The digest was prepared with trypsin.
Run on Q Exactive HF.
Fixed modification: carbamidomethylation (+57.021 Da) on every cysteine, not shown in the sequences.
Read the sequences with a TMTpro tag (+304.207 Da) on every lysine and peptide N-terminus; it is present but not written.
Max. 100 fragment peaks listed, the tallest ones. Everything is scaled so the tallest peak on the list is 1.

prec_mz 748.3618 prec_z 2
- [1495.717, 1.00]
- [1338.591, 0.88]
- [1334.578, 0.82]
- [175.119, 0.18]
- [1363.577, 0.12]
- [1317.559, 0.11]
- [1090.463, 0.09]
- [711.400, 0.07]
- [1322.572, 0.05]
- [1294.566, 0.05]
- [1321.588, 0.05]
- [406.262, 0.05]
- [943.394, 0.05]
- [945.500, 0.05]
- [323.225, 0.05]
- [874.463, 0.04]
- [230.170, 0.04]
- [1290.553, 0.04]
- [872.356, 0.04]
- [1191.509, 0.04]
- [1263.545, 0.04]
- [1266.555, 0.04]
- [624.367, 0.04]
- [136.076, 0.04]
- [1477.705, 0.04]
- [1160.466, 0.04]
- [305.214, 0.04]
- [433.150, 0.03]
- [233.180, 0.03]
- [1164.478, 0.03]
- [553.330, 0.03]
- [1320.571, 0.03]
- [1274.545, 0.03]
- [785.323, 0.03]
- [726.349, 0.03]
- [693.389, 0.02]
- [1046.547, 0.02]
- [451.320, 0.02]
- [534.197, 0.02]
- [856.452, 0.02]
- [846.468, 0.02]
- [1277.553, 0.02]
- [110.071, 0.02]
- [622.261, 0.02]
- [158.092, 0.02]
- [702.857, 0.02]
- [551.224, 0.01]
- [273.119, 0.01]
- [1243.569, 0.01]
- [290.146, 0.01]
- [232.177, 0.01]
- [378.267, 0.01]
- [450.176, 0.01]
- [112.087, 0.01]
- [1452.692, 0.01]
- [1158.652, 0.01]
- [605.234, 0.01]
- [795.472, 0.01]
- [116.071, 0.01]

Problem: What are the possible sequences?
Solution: TFASYATCDR
Estimated confidence: 99%

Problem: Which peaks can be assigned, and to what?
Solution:
112.087	Imm-R-NH3
136.076	Imm-Y
158.092	y1-NH3
175.119	y1
273.119	y2-NH3
290.146	y2
305.214	cleaved tag
378.267	a1
406.262	b1
433.150	y3-NH3
450.176	y3
534.197	y4-NH3
551.224	y4
553.330	b2
605.234	y5-NH3
622.261	y5
624.367	b3
693.389	b4-H2O
711.400	b4
785.323	y6
846.468	a5
856.452	b5-H2O
872.356	y7
874.463	b5
943.394	y8
945.500	b6
1046.547	b7
1090.463	y9
1495.717	p

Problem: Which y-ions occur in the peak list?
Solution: y1, y2, y3, y4, y5, y6, y7, y8 and y9.

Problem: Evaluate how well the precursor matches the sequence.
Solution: m/z calculated: 748.3622. Resulting error: -0.5 ppm.